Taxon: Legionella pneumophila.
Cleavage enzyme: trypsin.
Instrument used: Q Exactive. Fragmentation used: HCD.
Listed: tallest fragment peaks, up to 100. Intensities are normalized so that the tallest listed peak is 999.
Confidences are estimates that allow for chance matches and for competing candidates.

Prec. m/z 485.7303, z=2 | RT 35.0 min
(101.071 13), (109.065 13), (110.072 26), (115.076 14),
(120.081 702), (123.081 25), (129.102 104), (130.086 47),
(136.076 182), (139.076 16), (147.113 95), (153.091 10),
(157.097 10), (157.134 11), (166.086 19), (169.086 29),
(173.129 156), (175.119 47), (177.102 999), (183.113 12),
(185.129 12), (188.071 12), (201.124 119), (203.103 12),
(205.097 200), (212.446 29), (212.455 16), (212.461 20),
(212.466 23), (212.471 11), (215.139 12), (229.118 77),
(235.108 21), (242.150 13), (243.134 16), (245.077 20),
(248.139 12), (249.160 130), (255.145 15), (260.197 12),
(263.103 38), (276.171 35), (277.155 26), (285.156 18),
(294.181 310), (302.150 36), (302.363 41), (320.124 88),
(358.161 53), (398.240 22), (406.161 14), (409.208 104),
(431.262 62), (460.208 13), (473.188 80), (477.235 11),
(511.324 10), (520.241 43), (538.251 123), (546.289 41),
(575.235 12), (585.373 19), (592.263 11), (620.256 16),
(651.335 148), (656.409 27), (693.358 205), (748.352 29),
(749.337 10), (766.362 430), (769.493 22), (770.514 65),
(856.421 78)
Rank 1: GFDLEDFK (prob. 99%)
Modified residues: none; Monoisotopic mass: 969.4444 Da; Share of listed intensity explained: 71%; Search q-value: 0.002; Source protein: Signal recognition particle protein (ffh, A0AAP3HFS4); Protein positions: 328-335; Measured neutral mass: 969.446 Da
Assigned peaks: a2 at 177.10, immonium F at 120.08, y6 at 766.36, y2 at 294.18, b2 at 205.10, y5 at 651.34, y4 at 538.25, int DL-CO at 201.12, y3 at 409.21, y1-H2O at 129.10, y1 at 147.11, b3 at 320.12, int DLED at 473.19, int DL at 229.12, int DLE at 358.16, y1-NH3 at 130.09, y4-H2O at 520.24, int FD at 263.10, y2-H2O at 276.17, y6-H2O at 748.35, y2-NH3 at 277.16, int FD-CO at 235.11, int ED at 245.08, int LE at 243.13, int LE-CO at 215.14, y6-NH3 at 749.34